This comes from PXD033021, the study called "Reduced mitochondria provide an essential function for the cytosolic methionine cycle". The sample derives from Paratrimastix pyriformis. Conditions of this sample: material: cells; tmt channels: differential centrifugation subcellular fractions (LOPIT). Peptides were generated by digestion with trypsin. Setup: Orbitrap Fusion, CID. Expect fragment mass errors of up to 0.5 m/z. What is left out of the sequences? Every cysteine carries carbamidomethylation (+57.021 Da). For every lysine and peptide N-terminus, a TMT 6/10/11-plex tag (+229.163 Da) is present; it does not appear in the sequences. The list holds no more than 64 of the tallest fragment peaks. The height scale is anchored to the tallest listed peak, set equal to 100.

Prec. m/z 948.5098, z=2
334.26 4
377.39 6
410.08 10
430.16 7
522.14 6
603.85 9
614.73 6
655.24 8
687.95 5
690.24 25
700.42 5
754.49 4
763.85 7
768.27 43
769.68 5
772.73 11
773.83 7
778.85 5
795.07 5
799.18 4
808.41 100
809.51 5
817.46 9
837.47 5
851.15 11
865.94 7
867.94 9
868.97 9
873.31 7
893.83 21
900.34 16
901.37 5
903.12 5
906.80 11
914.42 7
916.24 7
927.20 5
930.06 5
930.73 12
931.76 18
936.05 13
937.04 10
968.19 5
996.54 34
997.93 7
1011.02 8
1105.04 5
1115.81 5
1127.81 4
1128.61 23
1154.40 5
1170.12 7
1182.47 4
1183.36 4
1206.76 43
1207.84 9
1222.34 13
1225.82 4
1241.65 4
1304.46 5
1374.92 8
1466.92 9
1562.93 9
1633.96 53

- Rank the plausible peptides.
  AEPQLPMPLPASTAPF (confidence 0.99)

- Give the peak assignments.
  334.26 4 y3
377.39 6 none
410.08 10 none
430.16 7 b2
522.14 6 y5
603.85 9 none
614.73 6 none
655.24 8 b4
687.95 5 none
690.24 25 y7
700.42 5 none
754.49 4 none
763.85 7 none
768.27 43 b5
769.68 5 none
772.73 11 none
773.83 7 none
778.85 5 none
795.07 5 none
799.18 4 none
808.41 100 none
809.51 5 none
817.46 9 none
837.47 5 a6
851.15 11 none
865.94 7 none
867.94 9 none
868.97 9 none
873.31 7 none
893.83 21 none
900.34 16 y9
901.37 5 y9 13C
903.12 5 none
906.80 11 none
914.42 7 none
916.24 7 none
927.20 5 none
930.06 5 none
930.73 12 none
931.76 18 none
936.05 13 none
937.04 10 none
968.19 5 none
996.54 34 b7
997.93 7 none
1011.02 8 none
1105.04 5 none
1115.81 5 none
1127.81 4 none
1128.61 23 y11
1154.40 5 none
1170.12 7 none
1182.47 4 none
1183.36 4 none
1206.76 43 b9
1207.84 9 b9 13C
1222.34 13 none
1225.82 4 none
1241.65 4 y12
1304.46 5 none
1374.92 8 b11
1466.92 9 y14
1562.93 9 b13
1633.96 53 b14

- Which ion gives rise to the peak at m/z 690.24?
  The signal at m/z 690.24 corresponds to y7, namely the last 7 residues (PASTAPF), charge 1+.